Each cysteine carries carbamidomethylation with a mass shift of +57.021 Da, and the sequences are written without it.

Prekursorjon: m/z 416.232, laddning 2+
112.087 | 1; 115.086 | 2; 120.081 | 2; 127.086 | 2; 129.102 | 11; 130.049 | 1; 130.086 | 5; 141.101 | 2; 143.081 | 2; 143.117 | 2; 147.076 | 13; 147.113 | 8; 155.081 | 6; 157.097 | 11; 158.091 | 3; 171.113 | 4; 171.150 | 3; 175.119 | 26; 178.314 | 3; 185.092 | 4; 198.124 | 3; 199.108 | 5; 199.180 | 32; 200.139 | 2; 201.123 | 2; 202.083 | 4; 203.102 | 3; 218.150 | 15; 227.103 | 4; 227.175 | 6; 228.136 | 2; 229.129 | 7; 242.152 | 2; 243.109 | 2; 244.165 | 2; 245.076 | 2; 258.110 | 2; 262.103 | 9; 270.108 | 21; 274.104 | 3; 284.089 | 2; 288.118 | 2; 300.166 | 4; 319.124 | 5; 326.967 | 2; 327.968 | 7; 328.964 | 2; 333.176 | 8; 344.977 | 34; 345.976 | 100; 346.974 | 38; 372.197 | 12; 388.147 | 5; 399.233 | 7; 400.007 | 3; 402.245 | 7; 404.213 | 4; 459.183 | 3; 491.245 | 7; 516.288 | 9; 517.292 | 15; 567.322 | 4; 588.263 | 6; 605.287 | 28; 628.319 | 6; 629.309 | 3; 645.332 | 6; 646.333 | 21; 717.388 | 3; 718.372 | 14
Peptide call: LLNSADAK 99%
Bonds covered: 7 of 7 | Order not fixed by the main ion series: none
Fragment assignments: 199.180 a2+; 605.287 y6+; 218.150 y2+; 718.372 y7+; 129.102 y1-H2O+; 333.176 y3+; 147.113 y1+; 491.245 y5+; 588.263 y6-NH3+; 227.175 b2+; 130.086 y1-NH3+; 388.147 internal-NSAD; 404.213 y4+; 274.104 internal-SAD; 258.110 internal-ADA; 201.123 y2-NH3+; 200.139 y2-H2O+

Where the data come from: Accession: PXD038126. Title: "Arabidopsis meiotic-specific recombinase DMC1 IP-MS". The sample was obtained from Arabidopsis thaliana. The sample: treatment: anti-FLAG immunoprecipitation. The digestion used trypsin. Instrument: Orbitrap Fusion Lumos (fragmentation by HCD).